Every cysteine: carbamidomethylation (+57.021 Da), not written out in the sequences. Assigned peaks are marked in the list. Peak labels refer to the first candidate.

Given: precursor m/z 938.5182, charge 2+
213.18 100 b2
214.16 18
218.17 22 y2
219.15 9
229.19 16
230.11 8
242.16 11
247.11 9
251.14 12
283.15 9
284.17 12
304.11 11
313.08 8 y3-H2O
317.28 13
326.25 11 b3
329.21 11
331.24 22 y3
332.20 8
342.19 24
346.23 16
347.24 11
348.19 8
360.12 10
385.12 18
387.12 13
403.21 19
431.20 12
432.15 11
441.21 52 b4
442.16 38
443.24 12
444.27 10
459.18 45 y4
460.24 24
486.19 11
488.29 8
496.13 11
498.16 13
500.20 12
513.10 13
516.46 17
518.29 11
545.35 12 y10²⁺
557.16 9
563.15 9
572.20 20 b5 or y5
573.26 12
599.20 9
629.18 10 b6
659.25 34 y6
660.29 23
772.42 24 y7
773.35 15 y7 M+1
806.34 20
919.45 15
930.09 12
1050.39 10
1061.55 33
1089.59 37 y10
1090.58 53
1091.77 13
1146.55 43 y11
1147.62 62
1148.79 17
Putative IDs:
1) VIIDMGTGPGYLSIQLAK - very high
PTMs: none
Elemental formula: C85H142N20O25S
Calculated monoisotopic mass: 1875.0176 Da
Error: +2.3 ppm
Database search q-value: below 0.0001
Protein: Uncharacterized protein YxbB (yxbB, P46326)
Location: 39-56
Protein's organism: Bacillus subtilis
Stretches of unproven order: V1-I2, M5-G6, P9-Y11, S13-I14, A17-K18

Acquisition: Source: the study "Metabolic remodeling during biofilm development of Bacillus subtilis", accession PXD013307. The biological source of the sample is Bacillus subtilis subsp. subtilis NCIB 3610 = ATCC 6051 = DSM 10. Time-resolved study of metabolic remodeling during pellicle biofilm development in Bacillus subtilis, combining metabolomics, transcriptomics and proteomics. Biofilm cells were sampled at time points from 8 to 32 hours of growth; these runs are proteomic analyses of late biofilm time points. Digestion enzyme: trypsin. Fragmentation was done with HCD. Fragment m/z values are accurate only to about 0.5.